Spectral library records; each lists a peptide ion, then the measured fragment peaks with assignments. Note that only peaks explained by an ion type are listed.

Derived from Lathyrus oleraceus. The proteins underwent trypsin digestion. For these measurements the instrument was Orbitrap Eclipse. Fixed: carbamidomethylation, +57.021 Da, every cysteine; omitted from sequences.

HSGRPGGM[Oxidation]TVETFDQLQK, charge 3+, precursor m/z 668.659
mz[110.071]=100.00 <imm(H)>
mz[120.081]=19.91 <imm(F)>
mz[129.102]=34.13 <y1-18>
mz[130.086]=21.31 <y1-17>
mz[147.113]=25.27 <y1>
mz[225.098]=28.25 <b2>
mz[242.150]=10.12 <int QL>
mz[257.161]=24.32 <y2-18>
mz[258.145]=46.17 <y2-17>
mz[275.172]=25.07 <y2>
mz[388.256]=18.13 <y3>
mz[440.200]=11.40 <b9-18^2>
mz[449.205]=19.17 <b9^2>
mz[498.739]=18.37 <b10^2>
mz[499.289]=11.91 <y4-17>
mz[516.315]=22.06 <y4>
mz[563.261]=41.60 <b11^2>
mz[604.779]=30.35 <b12-18^2>
mz[613.784]=40.60 <b12^2>
mz[631.339]=12.92 <y5>
mz[647.327]=86.23 <precursor-64^3>
mz[662.656]=72.56 <precursor-18^3>
mz[678.314]=19.51 <b13-18^2>
mz[687.319]=21.51 <b13^2>
mz[735.826]=26.49 <b14-18^2>
mz[744.832]=81.49 <b14^2>
mz[778.408]=13.99 <y6>
mz[799.857]=23.22 <b15-18^2>
mz[808.861]=74.02 <b15^2>
mz[833.403]=18.10 <b9-64>
mz[858.438]=17.43 <y16-64^2>
mz[865.404]=18.48 <b16^2>
mz[879.455]=25.88 <y7>
mz[890.439]=27.88 <y16^2>
mz[901.955]=58.20 <y17-64^2>
mz[925.442]=10.66 <y17-17^2>
mz[933.955]=75.59 <y17^2>
mz[1008.500]=32.01 <y8>
mz[1107.559]=12.70 <y9>
Probability correct: 0.99

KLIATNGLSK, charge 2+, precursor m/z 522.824
mz[84.080]=73.68 <imm(K-17)>
mz[86.096]=12.30 <imm(L/I)>
mz[101.107]=4.17 <a1>
mz[129.102]=100.00 <y1-18>
mz[130.086]=7.15 <y1-17>
mz[147.113]=8.71 <y1>
mz[201.124]=1.95 <int LS>
mz[214.191]=2.66 <a2>
mz[216.135]=4.73 <y2-18>
mz[224.176]=6.59 <b2-18>
mz[225.160]=7.21 <b2-17>
mz[234.145]=15.27 <y2>
mz[242.186]=10.78 <b2>
mz[285.156]=1.85 <int NGL>
mz[327.277]=2.47 <a3>
mz[337.261]=6.22 <b3-18>
mz[338.245]=2.03 <b3-17>
mz[344.158]=2.45 <int ATNG>
mz[347.230]=3.09 <y3>
mz[355.271]=7.35 <b3>
mz[404.251]=6.76 <y4>
mz[426.308]=3.44 <b4>
mz[501.266]=1.51 <y5-17>
mz[513.819]=4.91 <precursor-18^2>
mz[514.312]=12.59 <precursor-17^2>
mz[518.294]=7.44 <y5>
mz[601.330]=1.52 <y6-18>
mz[619.342]=17.55 <y6>
mz[672.369]=2.86 <y7-18>
mz[673.357]=1.51 <y7-17>
mz[690.380]=48.51 <y7>
mz[698.422]=4.58 <b7>
mz[783.512]=2.46 <a8>
mz[785.448]=5.23 <y8-18>
mz[786.434]=2.45 <y8-17>
mz[794.477]=1.54 <b8-17>
mz[803.464]=85.99 <y8>
mz[811.504]=4.03 <b8>
mz[898.536]=4.07 <b9>
mz[899.525]=1.79 <y9-17>
mz[916.547]=38.16 <y9>
Probability correct: 0.99